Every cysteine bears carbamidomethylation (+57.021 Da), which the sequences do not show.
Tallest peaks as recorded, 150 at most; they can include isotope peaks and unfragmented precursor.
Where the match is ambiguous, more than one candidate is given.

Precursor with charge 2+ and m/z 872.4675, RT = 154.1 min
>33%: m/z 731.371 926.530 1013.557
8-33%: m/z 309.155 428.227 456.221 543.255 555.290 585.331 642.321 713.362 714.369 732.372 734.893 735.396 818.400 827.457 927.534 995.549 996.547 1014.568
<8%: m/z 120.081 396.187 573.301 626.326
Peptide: KQQTVELVSPPNFVAS
Chance of being right: 0.90
Mods: none
Mass error: +0.1 ppm
Explained intensity: 89%
Bonds covered: 6 of 15
Residues whose order the peaks leave open: K1-V5, P10-F13, V14-S16
Ions assigned: 731.371 -> y7 | 926.530 -> b8 | 1013.557 -> b9 | 1014.568 -> b9 13C | 927.534 -> b8 13C | 732.372 -> y7 13C | 309.155 -> internal PPN | 734.893 -> b13²⁺ | 555.290 -> internal PPNFV | 456.221 -> internal PPNF | 995.549 -> b9-H2O | 818.400 -> y8 | 714.369 -> b6 | 735.396 -> b13²⁺ 13C | 827.457 -> b7 | 585.331 -> b5 | 713.362 -> y7-H2O | 996.547 -> b9-H2O 13C | 626.326 -> internal PPNFVA | 396.187 -> internal SPPN | 120.081 -> immonium F

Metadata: Sample: Pseudomonas putida KT2440. The sample: strain: PaW85 (KT2440 isogenic); material: whole cells; genotype: truA deletion; medium: M9 glucose + casamino acids; time: mid-log phase. Digestion protease: trypsin. Spectra from LTQ Orbitrap XL.